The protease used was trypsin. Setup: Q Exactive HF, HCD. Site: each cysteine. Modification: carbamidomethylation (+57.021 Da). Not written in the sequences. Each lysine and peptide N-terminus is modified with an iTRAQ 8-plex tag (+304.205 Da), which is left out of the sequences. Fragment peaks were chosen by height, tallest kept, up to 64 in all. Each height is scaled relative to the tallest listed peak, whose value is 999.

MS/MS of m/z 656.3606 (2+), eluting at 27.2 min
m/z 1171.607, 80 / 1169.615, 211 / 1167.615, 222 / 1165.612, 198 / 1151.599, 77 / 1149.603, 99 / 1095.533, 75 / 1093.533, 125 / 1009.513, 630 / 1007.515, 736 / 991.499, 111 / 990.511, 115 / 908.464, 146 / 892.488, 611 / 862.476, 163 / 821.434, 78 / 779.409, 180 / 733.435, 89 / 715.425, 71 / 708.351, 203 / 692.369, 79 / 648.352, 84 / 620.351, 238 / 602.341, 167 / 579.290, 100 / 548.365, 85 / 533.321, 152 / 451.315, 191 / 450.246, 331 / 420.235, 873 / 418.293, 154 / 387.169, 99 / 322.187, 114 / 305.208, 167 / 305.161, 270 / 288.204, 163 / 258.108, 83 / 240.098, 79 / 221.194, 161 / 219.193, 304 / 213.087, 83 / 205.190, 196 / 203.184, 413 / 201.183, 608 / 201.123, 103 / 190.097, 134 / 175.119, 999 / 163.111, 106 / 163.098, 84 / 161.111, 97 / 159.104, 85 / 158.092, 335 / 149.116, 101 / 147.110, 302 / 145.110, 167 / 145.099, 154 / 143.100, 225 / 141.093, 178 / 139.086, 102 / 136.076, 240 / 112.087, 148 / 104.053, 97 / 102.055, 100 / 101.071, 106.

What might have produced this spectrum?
{"N[Deamidated]LSIEQFR": 0.99}

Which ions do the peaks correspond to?
m/z 175.119: y1
m/z 322.187: y2
m/z 450.246: y3
m/z 579.290: y4
m/z 692.369: y5
m/z 779.409: y6
m/z 892.488: y7
m/z 420.235: b1
m/z 533.321: b2
m/z 620.351: b3
m/z 733.435: b4
m/z 862.476: b5
m/z 158.092: y1-NH3
m/z 305.161: y2-NH3
m/z 602.341: b3-H2O
m/z 715.425: b4-H2O
m/z 101.071: imm. Q
m/z 102.055: imm. E
m/z 112.087: imm. R-NH3

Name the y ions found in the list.
y1, y2, y3, y4, y5, y6 and y7.

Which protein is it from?
G domain-containing protein (MAE_12600, B0JT38), residues 602 to 609.

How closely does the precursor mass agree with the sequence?
Theoretical m/z = 656.3641, thus error = -5.4 ppm.

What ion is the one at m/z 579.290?
m/z 579.290 is y4: the last 4 residues (EQFR), charge 1+.